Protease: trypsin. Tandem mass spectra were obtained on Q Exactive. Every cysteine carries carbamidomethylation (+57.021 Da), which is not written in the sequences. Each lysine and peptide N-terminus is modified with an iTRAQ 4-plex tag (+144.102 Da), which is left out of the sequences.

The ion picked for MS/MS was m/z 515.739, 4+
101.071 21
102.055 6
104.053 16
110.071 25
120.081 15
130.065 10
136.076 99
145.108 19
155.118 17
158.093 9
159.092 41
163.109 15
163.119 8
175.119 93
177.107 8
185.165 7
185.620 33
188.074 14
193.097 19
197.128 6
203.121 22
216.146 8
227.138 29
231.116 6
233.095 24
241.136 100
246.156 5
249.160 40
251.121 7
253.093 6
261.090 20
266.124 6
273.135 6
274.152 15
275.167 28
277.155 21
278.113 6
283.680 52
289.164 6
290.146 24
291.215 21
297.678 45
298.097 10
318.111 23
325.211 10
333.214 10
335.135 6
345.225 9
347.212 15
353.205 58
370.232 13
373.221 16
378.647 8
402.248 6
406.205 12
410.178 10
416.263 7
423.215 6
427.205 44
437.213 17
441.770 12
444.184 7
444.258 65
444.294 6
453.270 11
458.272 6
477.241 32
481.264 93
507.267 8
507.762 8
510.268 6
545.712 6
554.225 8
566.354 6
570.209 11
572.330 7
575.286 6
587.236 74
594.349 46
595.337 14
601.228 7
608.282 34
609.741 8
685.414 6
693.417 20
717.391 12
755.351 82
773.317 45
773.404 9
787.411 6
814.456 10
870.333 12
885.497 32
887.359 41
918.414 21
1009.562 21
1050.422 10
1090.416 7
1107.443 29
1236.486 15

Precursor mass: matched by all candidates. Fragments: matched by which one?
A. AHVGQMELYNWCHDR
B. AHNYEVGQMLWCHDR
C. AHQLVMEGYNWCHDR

Final answer: C, AHQLVMEGYNWCHDR.

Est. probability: 99%
Fragment assignments: {"175.119": "y1", "290.146": "y2", "427.205": "y3", "587.236": "y4", "773.317": "y5", "887.359": "y6", "444.184": "y6++", "1050.422": "y7", "1107.443": "y8", "554.225": "y8++", "1236.486": "y9", "216.146": "b1", "353.205": "b2", "177.107": "b2++", "481.264": "b3", "241.136": "b3++", "594.349": "b4", "297.678": "b4++", "693.417": "b5", "347.212": "b5++", "158.093": "y1-NH3", "410.178": "y3-NH3", "570.209": "y4-NH3", "378.647": "y5-NH3++", "870.333": "y6-NH3", "1090.416": "y8-NH3", "545.712": "y8-NH3++", "609.741": "y9-H2O++", "289.164": "b4-NH3++", "325.211": "a2", "453.270": "a3", "566.354": "a4", "203.121": "internal-VM-CO", "231.116": "internal-VM", "233.095": "internal-ME-CO", "253.093": "internal-HD", "261.090": "internal-ME", "266.124": "internal-HQ", "278.113": "internal-YN", "298.097": "internal-CH", "318.111": "internal-MEG", "335.135": "internal-GYN", "101.071": "immonium Q", "102.055": "immonium E", "104.053": "immonium M", "110.071": "immonium H", "136.076": "immonium Y", "159.092": "immonium W", "145.108": "tag ion"}